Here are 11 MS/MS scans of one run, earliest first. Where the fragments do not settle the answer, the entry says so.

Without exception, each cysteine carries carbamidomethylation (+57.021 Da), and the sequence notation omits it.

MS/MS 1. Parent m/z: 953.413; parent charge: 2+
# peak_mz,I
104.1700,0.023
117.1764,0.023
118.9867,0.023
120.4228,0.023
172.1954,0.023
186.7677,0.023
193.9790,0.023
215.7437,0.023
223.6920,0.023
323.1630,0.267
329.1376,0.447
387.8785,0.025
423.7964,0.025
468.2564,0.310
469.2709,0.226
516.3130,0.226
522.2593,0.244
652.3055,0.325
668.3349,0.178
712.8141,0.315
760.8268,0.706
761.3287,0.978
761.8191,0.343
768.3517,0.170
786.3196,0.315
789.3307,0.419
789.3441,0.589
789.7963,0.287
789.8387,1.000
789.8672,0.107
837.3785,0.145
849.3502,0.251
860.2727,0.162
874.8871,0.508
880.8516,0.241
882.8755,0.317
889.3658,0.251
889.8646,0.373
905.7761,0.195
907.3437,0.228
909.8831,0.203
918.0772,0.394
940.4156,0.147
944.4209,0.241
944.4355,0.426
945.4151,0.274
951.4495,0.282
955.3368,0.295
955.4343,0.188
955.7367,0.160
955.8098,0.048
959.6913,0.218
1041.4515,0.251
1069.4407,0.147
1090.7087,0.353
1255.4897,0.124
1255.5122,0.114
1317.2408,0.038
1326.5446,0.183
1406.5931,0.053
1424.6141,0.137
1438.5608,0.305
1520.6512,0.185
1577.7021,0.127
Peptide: AAADGPPAADGEDGQDPHSK
Posterior probability: 75%
Labelled peaks:
b4	329.14
y4	468.26
y15(2+)	760.83
y15(2+) isotope	761.33
y7	768.35
y16(2+)	789.34
y16(2+) isotope	789.84
b10	837.38
p-H2O(2+)	944.42
y10	1069.44
y12	1255.51
y13	1326.54
y14-NH3	1406.59
b16	1438.56
y15	1520.65
y16	1577.70

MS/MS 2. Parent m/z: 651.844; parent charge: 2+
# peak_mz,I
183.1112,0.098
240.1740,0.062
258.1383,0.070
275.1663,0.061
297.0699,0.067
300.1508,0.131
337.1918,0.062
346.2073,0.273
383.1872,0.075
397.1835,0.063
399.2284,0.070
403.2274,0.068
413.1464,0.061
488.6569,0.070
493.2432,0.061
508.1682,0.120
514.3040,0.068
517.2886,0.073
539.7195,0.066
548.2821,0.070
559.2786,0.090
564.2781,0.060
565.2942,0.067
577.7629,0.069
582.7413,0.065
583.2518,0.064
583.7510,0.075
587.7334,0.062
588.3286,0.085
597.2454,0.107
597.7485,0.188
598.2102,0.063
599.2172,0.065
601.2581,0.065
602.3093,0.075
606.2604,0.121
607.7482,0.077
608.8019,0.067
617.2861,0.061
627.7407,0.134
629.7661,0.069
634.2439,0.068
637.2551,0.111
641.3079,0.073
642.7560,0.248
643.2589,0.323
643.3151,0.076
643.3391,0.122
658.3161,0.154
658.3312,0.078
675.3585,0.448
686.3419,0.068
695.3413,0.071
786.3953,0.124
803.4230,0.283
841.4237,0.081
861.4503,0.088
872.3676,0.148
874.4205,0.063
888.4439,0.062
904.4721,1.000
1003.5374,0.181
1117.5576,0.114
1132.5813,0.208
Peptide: VAEVTQSEIAQK
Posterior probability: 99%
Backbone bonds with an ion: 9 of 11
Labelled peaks:
y2	275.17
b3	300.15
y3	346.21
b4	399.23
y5	588.33
y11(2+)	602.31
p-NH3(2+)	643.34
y6-NH3	658.33
y6	675.36
y7-NH3	786.40
y7	803.42
y8	904.47
y9	1003.54
y10	1132.58

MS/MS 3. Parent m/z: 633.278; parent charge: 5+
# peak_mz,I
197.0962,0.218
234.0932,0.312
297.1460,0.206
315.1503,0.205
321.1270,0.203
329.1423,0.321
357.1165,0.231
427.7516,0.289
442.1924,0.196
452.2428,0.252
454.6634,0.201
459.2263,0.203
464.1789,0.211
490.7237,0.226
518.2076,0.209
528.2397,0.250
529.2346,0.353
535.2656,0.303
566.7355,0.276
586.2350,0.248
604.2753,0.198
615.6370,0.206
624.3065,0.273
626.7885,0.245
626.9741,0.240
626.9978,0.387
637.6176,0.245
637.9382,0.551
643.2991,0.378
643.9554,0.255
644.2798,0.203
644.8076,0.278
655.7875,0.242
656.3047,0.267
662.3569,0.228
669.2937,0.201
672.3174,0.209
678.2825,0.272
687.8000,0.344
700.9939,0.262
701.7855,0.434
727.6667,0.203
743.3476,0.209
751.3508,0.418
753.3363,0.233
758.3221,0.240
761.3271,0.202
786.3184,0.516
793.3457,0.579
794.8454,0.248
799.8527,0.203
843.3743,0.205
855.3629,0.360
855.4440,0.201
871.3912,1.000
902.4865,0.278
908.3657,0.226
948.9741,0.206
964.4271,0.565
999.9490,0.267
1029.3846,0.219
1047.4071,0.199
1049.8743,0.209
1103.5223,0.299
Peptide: QASATSEECTVAWGVCNHAFHFHCISR
Posterior probability: 90%
Backbone bonds with an ion: 9 of 26
Labelled peaks:
b5-NH3	442.19
b5	459.23
b6-H2O	528.24
y12(3+)	529.23
y4	535.27
y15(3+)	643.30
y10(2+)	656.30
y5	672.32
b8-H2O	786.32
y12(2+)	793.35
y14(2+)	871.39
y15(2+)	964.43
y16(2+)	999.95
b10-H2O	1047.41
y8	1103.52

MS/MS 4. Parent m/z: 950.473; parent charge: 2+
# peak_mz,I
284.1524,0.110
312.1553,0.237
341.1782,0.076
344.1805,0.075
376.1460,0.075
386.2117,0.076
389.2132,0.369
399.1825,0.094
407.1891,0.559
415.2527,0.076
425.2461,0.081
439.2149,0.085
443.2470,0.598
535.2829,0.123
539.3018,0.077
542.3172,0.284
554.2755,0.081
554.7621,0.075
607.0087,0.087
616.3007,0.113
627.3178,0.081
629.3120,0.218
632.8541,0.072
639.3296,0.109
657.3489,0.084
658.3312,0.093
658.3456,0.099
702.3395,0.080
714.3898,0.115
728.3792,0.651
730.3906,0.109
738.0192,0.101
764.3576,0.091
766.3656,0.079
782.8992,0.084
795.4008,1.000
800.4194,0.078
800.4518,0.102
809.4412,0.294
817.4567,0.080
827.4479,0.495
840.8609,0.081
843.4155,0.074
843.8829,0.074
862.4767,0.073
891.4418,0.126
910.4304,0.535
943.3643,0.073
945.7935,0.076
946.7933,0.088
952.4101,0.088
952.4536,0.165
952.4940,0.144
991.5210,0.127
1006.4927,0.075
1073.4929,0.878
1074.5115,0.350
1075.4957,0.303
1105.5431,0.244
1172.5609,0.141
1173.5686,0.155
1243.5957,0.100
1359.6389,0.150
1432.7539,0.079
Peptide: VTELVDAVYDPYKPYQ
Posterior probability: 99%
Backbone bonds with an ion: 9 of 15
Labelled peaks:
b3-H2O	312.16
int TEL	344.18
int YDP	376.15
y3	407.19
a4	415.25
b4	443.25
y4	535.28
b5	542.32
b6-H2O	639.33
b6	657.35
b7	728.38
y6	795.40
b8-H2O	809.44
b8	827.45
y7	910.43
y8	1073.49
b10	1105.54
y9	1172.56
y9 isotope	1173.57
y10	1243.60

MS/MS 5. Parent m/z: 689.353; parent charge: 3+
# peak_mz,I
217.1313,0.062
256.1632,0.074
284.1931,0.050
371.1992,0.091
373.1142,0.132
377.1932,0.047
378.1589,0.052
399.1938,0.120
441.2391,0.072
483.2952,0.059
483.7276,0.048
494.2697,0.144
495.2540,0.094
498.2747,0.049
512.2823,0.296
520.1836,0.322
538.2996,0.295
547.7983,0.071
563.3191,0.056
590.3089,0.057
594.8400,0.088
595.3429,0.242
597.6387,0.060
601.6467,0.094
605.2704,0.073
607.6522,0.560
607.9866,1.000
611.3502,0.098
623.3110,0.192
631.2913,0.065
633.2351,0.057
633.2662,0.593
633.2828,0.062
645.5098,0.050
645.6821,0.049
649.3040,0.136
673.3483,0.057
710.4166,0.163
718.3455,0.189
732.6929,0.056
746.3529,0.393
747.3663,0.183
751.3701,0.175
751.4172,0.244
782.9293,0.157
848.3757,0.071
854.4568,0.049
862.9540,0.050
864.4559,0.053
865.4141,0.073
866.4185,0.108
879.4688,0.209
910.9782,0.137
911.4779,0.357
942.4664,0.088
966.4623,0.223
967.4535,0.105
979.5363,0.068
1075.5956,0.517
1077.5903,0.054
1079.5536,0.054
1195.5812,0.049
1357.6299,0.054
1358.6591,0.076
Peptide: none found

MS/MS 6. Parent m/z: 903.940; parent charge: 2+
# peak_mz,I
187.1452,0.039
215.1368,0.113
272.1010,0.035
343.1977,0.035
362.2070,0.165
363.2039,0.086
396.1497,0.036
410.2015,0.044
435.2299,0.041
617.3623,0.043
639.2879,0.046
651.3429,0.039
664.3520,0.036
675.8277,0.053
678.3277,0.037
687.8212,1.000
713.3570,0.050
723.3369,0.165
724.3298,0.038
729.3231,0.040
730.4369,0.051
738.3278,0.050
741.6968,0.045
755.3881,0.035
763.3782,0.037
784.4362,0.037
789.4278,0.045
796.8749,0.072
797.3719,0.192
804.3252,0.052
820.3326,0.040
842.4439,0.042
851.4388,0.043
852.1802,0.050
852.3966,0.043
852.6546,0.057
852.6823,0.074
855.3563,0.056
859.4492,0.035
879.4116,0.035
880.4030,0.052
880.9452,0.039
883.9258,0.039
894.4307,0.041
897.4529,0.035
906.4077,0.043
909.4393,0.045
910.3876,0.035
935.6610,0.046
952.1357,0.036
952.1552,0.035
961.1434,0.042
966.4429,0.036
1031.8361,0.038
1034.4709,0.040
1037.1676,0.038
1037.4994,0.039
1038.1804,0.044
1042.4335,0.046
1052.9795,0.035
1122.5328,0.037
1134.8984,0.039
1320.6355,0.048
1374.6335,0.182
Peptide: TIFAPPNTSDMEAVWK
Posterior probability: 75%
Labelled peaks:
a2	187.15
b2	215.14
b3	362.21
int PPNT	410.20
y11(2+)	639.29
y12(2+)	687.82
y13(2+)	723.34
y6	763.38
y14(2+)	796.87
b8	842.44
y12	1374.63

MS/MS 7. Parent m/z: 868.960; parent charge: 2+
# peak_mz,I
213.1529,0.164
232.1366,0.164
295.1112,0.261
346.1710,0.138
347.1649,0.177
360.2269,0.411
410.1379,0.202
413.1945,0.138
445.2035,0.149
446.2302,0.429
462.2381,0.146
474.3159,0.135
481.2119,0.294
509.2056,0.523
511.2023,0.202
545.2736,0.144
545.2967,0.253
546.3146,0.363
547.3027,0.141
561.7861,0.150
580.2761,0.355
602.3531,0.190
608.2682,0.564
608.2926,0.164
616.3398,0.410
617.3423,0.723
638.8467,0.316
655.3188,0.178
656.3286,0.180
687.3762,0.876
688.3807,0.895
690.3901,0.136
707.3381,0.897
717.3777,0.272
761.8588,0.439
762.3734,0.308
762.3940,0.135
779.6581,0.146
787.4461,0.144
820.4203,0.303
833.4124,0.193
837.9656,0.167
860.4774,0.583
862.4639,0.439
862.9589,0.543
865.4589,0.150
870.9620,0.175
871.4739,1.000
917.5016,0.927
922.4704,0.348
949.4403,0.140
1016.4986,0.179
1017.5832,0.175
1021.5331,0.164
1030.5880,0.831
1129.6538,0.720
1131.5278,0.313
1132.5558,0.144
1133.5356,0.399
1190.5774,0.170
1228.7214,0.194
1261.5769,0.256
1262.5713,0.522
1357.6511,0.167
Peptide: M[+15.9949]FDVVVIGGGISGLSAAK
Posterior probability: 90%
Backbone bonds with an ion: 8 of 17
Labelled peaks:
b2	295.11
b3	410.14
b4-CH4SO	445.20
a4	481.21
b4	509.21
y6	546.31
a5	580.28
b5	608.27
y7-NH3	616.34
b6	707.34
b7	820.42
y10	860.48
y11	917.50
y12	1030.59
y13	1129.65
y14	1228.72

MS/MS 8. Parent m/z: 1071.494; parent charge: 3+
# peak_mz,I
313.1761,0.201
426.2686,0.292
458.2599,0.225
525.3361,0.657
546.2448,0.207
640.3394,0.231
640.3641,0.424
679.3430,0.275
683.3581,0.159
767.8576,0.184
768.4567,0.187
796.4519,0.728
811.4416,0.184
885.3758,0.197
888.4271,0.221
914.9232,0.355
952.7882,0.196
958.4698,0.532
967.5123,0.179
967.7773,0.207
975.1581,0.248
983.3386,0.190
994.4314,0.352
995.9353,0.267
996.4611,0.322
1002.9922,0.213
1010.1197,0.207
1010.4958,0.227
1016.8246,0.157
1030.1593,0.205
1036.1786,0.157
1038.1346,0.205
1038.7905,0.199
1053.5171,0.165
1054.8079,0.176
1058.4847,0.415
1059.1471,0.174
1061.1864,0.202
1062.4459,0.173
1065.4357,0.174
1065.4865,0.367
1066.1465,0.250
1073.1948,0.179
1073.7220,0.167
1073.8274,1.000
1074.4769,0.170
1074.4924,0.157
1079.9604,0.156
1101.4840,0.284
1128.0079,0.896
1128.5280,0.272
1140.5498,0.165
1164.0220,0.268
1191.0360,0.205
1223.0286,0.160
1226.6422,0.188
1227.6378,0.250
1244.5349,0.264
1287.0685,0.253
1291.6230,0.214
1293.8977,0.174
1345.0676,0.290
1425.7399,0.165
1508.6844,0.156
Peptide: ALGALVDSCAPGLCPDWDSWDASKPVTN[-17.0265]AR
Posterior probability: 35%
Labelled peaks:
b5	426.27
b6	525.34
y6	640.34
b7	640.36
b10	958.47
y17(2+)	994.43
y28(3+)	1010.12
p-H2O(3+)	1065.49
y20(2+)	1128.01
b24(2+)	1287.07

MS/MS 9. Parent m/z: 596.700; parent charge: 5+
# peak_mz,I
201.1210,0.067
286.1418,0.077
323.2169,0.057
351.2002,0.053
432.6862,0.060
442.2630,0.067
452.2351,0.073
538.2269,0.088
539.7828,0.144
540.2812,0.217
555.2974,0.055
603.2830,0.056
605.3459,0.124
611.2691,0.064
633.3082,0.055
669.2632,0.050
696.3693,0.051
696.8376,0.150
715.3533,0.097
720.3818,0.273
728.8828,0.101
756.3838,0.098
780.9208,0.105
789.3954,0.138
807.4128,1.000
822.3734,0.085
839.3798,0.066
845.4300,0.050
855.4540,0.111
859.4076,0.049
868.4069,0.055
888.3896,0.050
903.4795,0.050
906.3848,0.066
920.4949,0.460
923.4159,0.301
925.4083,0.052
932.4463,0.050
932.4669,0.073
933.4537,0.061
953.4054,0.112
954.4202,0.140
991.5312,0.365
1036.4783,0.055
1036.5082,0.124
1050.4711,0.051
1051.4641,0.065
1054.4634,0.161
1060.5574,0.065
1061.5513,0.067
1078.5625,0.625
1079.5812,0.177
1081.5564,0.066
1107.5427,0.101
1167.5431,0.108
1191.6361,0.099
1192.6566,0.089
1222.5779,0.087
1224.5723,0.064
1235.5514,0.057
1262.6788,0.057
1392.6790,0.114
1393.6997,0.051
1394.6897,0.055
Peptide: VADALTNAVAHVDDMPN[-17.0265]ALSALSDLHAHK
Posterior probability: 40%
Labelled peaks:
int LS	201.12
b3	286.14
y8-NH3(2+)	452.24
y10(2+)	539.78
y5	605.35
b14(2+)	696.84
y6	720.38
y14(2+)	728.88
b8	756.38
y7-H2O	789.40
y7	807.41
b9	855.45
b17(2+)	859.41
y8-NH3	903.48
y8	920.49
y9	991.53
y10-H2O	1060.56
y10-NH3	1061.55
y10	1078.56
y11	1191.64
y12	1262.68
b14	1392.68

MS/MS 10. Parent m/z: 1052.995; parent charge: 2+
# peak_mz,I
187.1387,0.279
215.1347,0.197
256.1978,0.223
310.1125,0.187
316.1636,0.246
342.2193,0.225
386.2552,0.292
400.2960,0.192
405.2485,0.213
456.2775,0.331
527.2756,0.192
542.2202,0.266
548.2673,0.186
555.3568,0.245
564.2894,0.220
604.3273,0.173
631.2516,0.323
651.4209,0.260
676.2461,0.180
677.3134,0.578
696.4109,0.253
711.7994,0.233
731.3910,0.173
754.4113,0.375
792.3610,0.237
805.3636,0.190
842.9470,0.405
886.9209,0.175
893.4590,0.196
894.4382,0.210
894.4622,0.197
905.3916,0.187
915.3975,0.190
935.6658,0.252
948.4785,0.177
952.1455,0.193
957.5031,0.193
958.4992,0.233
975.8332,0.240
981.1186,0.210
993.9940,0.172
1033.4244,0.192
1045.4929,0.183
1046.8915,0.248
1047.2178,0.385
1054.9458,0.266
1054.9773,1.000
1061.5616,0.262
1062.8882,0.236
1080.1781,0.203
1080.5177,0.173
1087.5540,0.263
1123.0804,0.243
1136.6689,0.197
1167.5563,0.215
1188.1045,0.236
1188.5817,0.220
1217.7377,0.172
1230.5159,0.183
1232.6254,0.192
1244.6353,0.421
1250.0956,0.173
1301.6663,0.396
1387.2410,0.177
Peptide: FSVVDENFSWYLEDNIK
Posterior probability: 75%
Labelled peaks:
b3-H2O	316.16
b5	548.27
b6	677.31
y6	731.39
y7	894.46
y8	1080.52
y9	1167.56

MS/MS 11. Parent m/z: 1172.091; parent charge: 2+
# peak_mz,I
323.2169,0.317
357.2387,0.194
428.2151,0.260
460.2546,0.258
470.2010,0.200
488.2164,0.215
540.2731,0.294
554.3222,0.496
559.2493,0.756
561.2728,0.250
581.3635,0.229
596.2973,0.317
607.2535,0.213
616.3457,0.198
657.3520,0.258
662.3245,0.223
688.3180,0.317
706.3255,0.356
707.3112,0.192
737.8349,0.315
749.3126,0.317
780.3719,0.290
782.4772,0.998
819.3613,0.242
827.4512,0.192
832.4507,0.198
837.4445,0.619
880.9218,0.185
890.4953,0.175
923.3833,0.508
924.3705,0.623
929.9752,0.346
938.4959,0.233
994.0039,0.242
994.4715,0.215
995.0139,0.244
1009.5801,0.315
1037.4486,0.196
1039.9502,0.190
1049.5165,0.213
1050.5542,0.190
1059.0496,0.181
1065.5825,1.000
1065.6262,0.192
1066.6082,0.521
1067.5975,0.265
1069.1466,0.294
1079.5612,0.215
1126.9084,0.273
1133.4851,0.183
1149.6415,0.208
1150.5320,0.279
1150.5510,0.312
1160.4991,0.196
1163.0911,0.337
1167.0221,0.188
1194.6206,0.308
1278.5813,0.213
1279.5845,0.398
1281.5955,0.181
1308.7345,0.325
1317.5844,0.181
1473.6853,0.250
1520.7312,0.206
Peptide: DAAVMAFGCILEGPEPSQLKPL
Posterior probability: 85%
Backbone bonds with an ion: 8 of 21
Labelled peaks:
b5-H2O	470.20
b5	488.22
b6	559.25
y5-NH3	581.36
b7-H2O	688.32
b7	706.33
y7	782.48
b9	923.38
y18(2+)	994.00
b20-NH3(2+)	1049.52
y10	1065.58
p-H2O(2+)	1163.09
y11	1194.62
b12	1278.58
b13-H2O	1317.58

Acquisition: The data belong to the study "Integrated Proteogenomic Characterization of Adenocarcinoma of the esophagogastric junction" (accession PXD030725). The sample analysed here came from Homo sapiens. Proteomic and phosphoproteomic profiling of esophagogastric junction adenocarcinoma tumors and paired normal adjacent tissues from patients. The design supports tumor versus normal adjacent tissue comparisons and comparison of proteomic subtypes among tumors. Conditions of this sample: material: esophagogastric junction tissue. Protein digestion was performed with trypsin. Acquisition was done on autoflex.